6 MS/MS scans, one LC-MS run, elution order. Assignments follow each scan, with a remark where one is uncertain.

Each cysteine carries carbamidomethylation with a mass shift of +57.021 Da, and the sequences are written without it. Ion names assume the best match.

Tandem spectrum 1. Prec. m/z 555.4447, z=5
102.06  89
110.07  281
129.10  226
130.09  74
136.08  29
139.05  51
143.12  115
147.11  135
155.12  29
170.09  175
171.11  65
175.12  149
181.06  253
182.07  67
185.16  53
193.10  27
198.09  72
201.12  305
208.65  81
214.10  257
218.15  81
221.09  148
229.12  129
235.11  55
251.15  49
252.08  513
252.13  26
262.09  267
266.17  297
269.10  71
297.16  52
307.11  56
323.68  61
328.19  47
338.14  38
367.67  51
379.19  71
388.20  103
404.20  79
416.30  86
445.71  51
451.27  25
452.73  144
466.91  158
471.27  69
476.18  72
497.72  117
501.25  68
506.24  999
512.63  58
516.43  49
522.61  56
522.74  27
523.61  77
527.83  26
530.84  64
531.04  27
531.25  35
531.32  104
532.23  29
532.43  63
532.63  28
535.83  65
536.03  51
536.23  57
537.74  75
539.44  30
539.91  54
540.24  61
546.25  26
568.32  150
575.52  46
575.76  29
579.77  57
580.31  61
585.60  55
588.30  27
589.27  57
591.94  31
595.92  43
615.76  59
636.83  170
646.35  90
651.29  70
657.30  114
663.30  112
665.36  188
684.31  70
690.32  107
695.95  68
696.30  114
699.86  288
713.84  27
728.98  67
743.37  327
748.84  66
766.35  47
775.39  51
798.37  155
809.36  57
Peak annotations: immonium E 102.06; immonium H 110.07; y1-H2O 129.10; y1-NH3 130.09; y1 147.11; b2-CH4SO 198.09; y3^2 208.65; b2 262.09; y4^2 266.17; b3-CH4SO 297.16; y5^2 323.68; internal VDL 328.19; y6-H2O^2 379.19; y6^2 388.20; y3 416.30; y7^2 445.71; b4 476.18; y4 531.32; y22^5 532.63; y9-H3PO4^2 537.74; b5 589.27; y5 646.35; y17^3 695.95; y18^3 728.98; y6 775.39
Putative peptide: NM(+15.99)VDLVNTHHLHSSS(+79.97)DDEDDRLK (low, 55%); alternatively NM(+15.99)VDLVNTHHLHS(+79.97)SSDDEDDRLK (very low, 20%); alternatively NM(+15.99)VDLVNTHHLHSS(+79.97)SDDEDDRLK (very low, 15%); alternatively NM(+15.99)VDLVNT(+79.97)HHLHSSSDDEDDRLK (very low, 5%)
The fragments leave the site open.

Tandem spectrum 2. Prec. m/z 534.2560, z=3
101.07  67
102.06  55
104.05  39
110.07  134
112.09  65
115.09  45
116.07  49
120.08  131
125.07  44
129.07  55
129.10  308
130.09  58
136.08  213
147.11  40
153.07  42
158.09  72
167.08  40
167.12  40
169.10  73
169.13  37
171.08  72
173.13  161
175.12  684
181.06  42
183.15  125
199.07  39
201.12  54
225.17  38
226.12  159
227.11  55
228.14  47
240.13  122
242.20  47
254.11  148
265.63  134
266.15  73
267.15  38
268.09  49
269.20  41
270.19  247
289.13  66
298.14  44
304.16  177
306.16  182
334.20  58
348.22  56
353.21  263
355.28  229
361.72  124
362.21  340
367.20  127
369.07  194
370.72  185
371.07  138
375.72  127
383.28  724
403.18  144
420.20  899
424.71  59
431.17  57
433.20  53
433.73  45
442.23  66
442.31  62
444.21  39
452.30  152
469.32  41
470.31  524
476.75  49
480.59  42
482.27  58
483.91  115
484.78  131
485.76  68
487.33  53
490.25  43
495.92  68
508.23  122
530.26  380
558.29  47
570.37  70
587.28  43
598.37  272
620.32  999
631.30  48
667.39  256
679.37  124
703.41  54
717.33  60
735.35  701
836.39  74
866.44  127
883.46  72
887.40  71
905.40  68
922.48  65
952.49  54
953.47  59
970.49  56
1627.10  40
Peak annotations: immonium Q 101.07; immonium M 104.05; immonium R-NH3 112.09; y1-NH3 158.09; internal LS-CO 173.13; y1 175.12; internal LS 201.12; internal LN 228.14; a2 242.20; y4^2 267.15; b2 270.19; y2-NH3 289.13; y2 306.16; b6-H3PO4^2 334.20; a3 355.28; b3 383.28; y3-NH3 403.18; y3 420.20; b8-H3PO4^2 442.23; a4 442.31; b4-H2O 452.30; b4 470.31; a5 570.37; b5 598.37; y5 620.32; b6-H3PO4 667.39; y6-H2O 717.33; y6 735.35; y7 836.39; b8-H3PO4 883.46; b9-H3PO4 970.49
Putative peptide: RILSQS(+79.97)TDSLNMR (very high, 99%)

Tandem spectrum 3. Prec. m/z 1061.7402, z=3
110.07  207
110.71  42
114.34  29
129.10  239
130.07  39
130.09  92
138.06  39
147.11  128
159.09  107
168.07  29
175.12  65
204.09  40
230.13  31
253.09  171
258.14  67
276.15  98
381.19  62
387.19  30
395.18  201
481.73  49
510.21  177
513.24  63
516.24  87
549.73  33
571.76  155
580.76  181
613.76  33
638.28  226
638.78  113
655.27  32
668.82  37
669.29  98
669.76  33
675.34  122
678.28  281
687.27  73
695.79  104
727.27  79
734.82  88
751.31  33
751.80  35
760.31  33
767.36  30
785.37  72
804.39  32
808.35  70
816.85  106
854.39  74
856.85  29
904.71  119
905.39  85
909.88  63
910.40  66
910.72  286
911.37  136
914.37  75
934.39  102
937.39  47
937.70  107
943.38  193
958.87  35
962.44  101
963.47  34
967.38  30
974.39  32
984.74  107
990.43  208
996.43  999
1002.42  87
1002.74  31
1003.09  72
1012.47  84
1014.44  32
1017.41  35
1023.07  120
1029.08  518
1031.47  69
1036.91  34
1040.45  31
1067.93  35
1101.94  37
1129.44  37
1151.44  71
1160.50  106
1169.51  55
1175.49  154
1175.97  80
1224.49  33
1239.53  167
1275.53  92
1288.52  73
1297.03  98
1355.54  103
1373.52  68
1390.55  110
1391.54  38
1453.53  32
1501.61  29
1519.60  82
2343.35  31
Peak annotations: immonium H 110.07; y1-H2O 129.10; y2-NH3^2 130.07; y1-NH3 130.09; y1 147.11; immonium W 159.09; a2 230.13; internal HD 253.09; y2-H2O 258.14; y2 276.15; internal HDK 381.19; y3-H2O 387.19; b3 395.18; y8^2 481.73; b4 510.21; y9-H3PO4^2 516.24; y10-H3PO4^2 580.76; b11-H3PO4^2 613.76; y11-H3PO4^2 638.28; y5 675.34; b12-H3PO4^2 678.28; y11^2 687.27; y12-H3PO4^2 695.79; b12^2 727.27; b13-H3PO4^2 734.82; y13-H3PO4^2 760.31; b6-H2O 767.36; b6 785.37; y6 804.39; y14-H3PO4^2 816.85; b7-H3PO4 854.39; b15-H3PO4^2 856.85; y16-H3PO4^2 909.88; b16-H3PO4^2 914.37; y16^2 958.87; y8 962.44; y17-H3PO4^2 974.39; p-H3PO4^3 1029.08; y9-H3PO4 1031.47; b9-H3PO4 1040.45; y9 1129.44; y10-H3PO4 1160.50; b10-H3PO4 1169.51; y21-H3PO4^2 1224.49; y11-H3PO4 1275.53; y22-H3PO4^2 1288.52; b12-H3PO4 1355.54; y11 1373.52; y12-H3PO4 1390.55; b12 1453.53; y13-H3PO4 1519.60
Putative peptide: WAHDKFS(+79.97)GEEGEIEDDES(+79.97)GTENREEK (high, 95%)

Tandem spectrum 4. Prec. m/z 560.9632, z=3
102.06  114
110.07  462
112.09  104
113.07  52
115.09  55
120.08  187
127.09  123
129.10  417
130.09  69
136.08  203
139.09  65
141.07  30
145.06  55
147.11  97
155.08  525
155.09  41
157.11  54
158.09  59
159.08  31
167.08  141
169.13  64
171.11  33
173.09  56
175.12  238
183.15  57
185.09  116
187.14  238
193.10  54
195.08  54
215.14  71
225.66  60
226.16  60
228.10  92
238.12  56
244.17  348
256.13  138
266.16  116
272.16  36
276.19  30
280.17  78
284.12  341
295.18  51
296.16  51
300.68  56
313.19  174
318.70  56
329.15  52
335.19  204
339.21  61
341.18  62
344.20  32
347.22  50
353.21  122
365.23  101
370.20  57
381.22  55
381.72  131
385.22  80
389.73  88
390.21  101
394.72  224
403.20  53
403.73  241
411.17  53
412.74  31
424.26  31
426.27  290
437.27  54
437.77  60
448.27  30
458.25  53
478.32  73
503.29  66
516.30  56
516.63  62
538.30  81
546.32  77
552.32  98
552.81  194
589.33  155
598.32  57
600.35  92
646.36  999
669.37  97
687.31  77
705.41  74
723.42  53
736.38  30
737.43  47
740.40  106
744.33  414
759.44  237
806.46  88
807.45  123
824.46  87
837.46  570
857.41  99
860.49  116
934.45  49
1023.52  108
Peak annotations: immonium H 110.07; y1-H2O 129.10; y1-NH3 130.09; immonium Y 136.08; y1 147.11; y2-H2O 226.16; y2 244.17; b2 266.16; internal TLG 272.16; y3-H3PO4 313.19; b3-H2O 347.22; b7-H2O^2 353.21; b3 365.23; b8-H2O^2 403.73; y3 411.17; b8^2 412.74; y4-H3PO4 426.27; b4 478.32; y5-H3PO4 589.33; y6-H3PO4 646.36; y5 687.31; b7-H2O 705.41; b7 723.42; y6 744.33; y7-H3PO4 759.44; b8-H2O 806.46; b8 824.46; y7 857.41; y8-H3PO4 860.49
Putative peptide: HKVISGTTLGYLS(+79.97)PK (very high, 99%)

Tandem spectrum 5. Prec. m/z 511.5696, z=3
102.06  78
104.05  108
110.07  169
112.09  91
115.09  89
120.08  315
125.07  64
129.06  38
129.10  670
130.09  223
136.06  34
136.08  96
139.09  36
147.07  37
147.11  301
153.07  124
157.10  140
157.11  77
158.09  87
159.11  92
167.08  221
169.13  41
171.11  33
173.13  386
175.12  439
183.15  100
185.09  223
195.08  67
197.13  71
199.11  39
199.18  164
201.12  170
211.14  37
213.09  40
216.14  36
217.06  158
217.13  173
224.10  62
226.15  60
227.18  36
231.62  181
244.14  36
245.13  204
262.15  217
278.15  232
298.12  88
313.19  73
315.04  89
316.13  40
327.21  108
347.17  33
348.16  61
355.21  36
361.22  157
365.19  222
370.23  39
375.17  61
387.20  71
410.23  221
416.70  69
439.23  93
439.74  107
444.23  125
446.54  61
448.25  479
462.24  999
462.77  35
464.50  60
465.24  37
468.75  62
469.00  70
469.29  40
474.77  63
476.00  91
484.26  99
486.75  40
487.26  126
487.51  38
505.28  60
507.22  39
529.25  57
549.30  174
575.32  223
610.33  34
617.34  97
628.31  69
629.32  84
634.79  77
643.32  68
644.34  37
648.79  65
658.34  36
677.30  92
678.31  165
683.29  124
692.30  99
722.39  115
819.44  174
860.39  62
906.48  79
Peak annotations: immonium M 104.05; immonium F 120.08; y1-H2O 129.10; y1-NH3 130.09; y1 147.11; b2-H3PO4 217.06; y4^2 231.62; y2 278.15; internal PSM-H2O 298.12; internal PSK 313.19; b2 315.04; internal PSM 316.13; y3-H2O 347.17; y3-NH3 348.16; y3 365.19; y7^2 410.23; y4-H2O 444.23; y4 462.24; b5-H3PO4 529.25; y5 575.32; y12-H3PO4^2 644.34; y6 722.39; y7 819.44; b8-H3PO4 860.39; y8 906.48
Putative peptide: M(+15.99)S(+79.97)PSKSPFLPSMK (high, 95%)

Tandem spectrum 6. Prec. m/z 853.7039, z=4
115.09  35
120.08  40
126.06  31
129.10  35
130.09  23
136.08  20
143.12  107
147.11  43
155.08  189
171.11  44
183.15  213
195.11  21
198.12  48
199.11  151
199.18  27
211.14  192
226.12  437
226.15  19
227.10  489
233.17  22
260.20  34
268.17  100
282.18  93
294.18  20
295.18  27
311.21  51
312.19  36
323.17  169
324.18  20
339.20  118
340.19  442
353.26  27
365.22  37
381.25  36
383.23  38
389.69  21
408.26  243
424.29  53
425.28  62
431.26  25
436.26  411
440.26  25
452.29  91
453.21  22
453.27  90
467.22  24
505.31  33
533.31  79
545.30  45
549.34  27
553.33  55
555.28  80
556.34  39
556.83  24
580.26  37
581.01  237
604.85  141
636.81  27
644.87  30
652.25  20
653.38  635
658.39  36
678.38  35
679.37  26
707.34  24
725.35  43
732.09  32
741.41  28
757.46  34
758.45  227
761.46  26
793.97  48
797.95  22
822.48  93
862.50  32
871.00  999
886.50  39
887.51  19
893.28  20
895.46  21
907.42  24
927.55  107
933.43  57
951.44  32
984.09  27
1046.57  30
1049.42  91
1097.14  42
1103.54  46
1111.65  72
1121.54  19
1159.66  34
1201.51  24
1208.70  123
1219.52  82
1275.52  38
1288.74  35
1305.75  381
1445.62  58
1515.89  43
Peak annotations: y1-H2O 129.10; y1-NH3 130.09; a2 143.12; y1 147.11; internal PG 155.08; b2 171.11; internal IP-CO 183.15; internal PP 195.11; internal PE-CO 199.11; internal IP 211.14; internal PGA 226.12; internal PK 226.15; internal PE 227.10; y2 260.20; b3 268.17; internal PLA 282.18; internal PGAP 323.17; internal LPGA 339.20; internal PEL 340.19; a4 353.26; b4 381.25; internal PLAT 383.23; a5 424.29; y4 431.26; internal PGAPL 436.26; b5 452.29; internal PELL 453.27; internal PGAPLP 533.31; y5 545.30; b6 553.33; internal PLATGD 555.28; y17^3 581.01; y11^2 604.85; y12-NH3^2 644.87; y12^2 653.38; y6 658.39; y7 757.46; y14^2 758.45; y15^2 793.97; y16^2 822.48; y17-NH3^2 862.50; y17^2 871.00; y8 886.50; b10-H3PO4 895.46; y18^2 927.55; y19^2 984.09; y21^2 1097.14; y10 1111.65; b12-H3PO4 1121.54; b12-H2O 1201.51; y11 1208.70; b12 1219.52; y12 1305.75; b14 1445.62; y14 1515.89
Putative peptide: GIPLATGDTS(+79.97)PEPELLPGAPLPPPKEVINGNIK (high, 85%); alternatively GIPLATGDT(+79.97)SPEPELLPGAPLPPPKEVINGNIK (very low, 15%)
The fragments leave the site open.

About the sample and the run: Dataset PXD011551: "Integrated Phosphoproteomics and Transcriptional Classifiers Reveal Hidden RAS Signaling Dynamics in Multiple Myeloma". Sampled organism(s): Homo sapiens. Cells lysed in guanidine HCl, trypsin digested, desalted on C18, phosphopeptides enriched by Fe3+-IMAC; nanoLC 3.5 h gradient on C18, Q Exactive Plus, data-dependent HCD, label-free. Experimental condition: health: multiple myeloma; strain: MM.1S; extract: phosphopeptide enrichment (Fe3+-IMAC). The peptides result from digestion with trypsin. Mass spectrometer: Q Exactive Plus. Fragmentation method: HCD.